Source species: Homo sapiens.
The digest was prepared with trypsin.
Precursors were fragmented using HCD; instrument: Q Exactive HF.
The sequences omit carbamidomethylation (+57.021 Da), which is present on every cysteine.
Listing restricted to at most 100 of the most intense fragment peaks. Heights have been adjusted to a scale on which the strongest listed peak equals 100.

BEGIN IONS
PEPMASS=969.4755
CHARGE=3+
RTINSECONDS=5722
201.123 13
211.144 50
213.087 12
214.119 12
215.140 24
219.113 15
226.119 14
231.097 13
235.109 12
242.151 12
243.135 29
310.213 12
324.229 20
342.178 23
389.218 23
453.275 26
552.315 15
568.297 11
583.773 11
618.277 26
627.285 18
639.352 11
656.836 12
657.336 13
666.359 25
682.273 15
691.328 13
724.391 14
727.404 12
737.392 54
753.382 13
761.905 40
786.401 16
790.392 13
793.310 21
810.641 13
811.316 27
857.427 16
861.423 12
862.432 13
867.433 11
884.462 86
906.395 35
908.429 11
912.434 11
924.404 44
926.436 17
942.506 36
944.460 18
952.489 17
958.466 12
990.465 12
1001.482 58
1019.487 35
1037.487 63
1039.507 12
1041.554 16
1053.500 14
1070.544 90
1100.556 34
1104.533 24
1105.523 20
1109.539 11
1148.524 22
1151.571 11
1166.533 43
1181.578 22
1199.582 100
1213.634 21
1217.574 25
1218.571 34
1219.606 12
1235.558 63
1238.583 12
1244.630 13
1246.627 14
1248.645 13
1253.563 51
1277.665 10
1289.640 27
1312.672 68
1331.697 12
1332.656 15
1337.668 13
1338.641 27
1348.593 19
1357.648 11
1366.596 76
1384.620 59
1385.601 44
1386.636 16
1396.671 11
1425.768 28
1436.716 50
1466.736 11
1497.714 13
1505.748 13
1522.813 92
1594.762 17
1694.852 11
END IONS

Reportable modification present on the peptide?
No modifications to list.

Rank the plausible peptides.
ETGQEHELIESMPLLEWFANNYKK, probability 99%

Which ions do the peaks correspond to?
1199.58 (y(9)+) | 1522.81 (y(12)+) | 1070.54 (y(8)+) | 884.46 (y(7)+) | 1366.60 (b(12)-H2O+) | 1312.67 (y(10)+) | 1037.49 (b(9)+) | 1235.56 (b(11)-H2O+) | 1384.62 (b(12)+) | 737.39 (y(6)+) | 1253.56 (b(11)+) | 211.14 (int(PL)) | 924.40 (b(8)+) | 1166.53 (b(10)+) | 761.91 (y(12)++) | 906.40 (b(8)-H2O+) | 1019.49 (b(9)-H2O+) | 243.14 (int(EL)) | 1425.77 (y(11)+) | 1338.64 (y(22)++) | 811.32 (b(7)+) | 618.28 (b(11)-H2O++) | 666.36 (y(5)+) | 215.14 (int(EL-CO)) | 1148.52 (b(10)-H2O+) | 1181.58 (y(19)++) | 793.31 (b(7)-H2O+) | 324.23 (int(PLL)) | 627.29 (b(11)++) | 1594.76 (b(14)+) | 682.27 (b(6)+) | 552.32 (y(4)+) | 219.11 (int(FA)) | 1053.50 (y(8)-NH3+) | 753.38 (y(12)-NH3++) | 657.34 (y(10)++ M+1) | 231.10 (b(2)+) | 862.43 (y(14)-NH3++) | 213.09 (b(2)-H2O+) | 656.84 (y(10)++) | 583.77 (b(10)++) | 867.43 (y(7)-NH3+) | 639.35 (int(PLLEW))